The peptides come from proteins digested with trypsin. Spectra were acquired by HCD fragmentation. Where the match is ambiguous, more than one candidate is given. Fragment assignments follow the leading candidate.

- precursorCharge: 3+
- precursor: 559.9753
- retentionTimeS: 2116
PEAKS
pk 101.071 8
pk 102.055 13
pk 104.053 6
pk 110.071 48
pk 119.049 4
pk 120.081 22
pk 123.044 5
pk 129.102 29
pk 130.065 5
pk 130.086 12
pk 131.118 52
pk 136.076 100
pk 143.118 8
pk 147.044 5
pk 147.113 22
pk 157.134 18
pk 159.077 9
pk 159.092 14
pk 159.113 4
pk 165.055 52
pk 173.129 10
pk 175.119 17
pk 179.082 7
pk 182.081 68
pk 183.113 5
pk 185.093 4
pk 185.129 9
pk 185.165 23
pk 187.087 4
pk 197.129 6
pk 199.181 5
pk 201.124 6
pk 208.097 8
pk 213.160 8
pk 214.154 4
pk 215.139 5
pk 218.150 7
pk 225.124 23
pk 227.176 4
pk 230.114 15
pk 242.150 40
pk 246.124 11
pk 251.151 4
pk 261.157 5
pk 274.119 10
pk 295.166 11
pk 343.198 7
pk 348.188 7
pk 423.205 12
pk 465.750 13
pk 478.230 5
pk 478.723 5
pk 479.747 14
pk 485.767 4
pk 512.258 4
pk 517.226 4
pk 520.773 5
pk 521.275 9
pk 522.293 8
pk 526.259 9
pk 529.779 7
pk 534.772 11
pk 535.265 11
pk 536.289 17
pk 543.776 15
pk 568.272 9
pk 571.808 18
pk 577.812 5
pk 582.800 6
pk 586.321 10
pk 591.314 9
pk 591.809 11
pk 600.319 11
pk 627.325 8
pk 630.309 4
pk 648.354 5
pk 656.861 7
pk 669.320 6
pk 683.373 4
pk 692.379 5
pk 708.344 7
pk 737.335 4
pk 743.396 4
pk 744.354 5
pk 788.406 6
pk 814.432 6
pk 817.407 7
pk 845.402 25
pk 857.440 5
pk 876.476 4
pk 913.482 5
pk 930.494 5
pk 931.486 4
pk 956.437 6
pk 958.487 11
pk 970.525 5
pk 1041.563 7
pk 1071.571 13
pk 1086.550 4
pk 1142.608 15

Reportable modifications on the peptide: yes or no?
No.

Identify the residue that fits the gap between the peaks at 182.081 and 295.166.
A difference of 113.085 is observed; it matches leucine or isoleucine (L/I), residue mass 113.084.

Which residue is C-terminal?
Y (tyrosine).

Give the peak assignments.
[(182.08, "y1"), (295.17, "y2"), (242.15, "b2"), (343.20, "b3"), (1086.55, "b10"), (543.78, "b10²⁺"), (600.32, "b11²⁺"), (656.86, "b12²⁺"), (692.38, "b13²⁺"), (225.12, "b2-NH3"), (534.77, "b10-H2O²⁺"), (535.27, "b10-NH3²⁺"), (591.31, "b11-H2O²⁺"), (591.81, "b11-NH3²⁺"), (648.35, "b12-NH3²⁺"), (683.37, "b13-H2O²⁺"), (214.15, "a2"), (230.11, "internal TGA"), (517.23, "internal NQHH"), (101.07, "immonium Q"), (110.07, "immonium H"), (136.08, "immonium Y")]

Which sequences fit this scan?
LQTGAVNQHHILAIY (0.99)

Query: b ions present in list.
b2, b3, b10, b11, b12 and b13.

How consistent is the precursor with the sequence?
The theoretical value, m/z 559.9739, yields a relative error of +2.5 ppm.

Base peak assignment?
m/z 136.076: immonium Y, the immonium ion of tyrosine.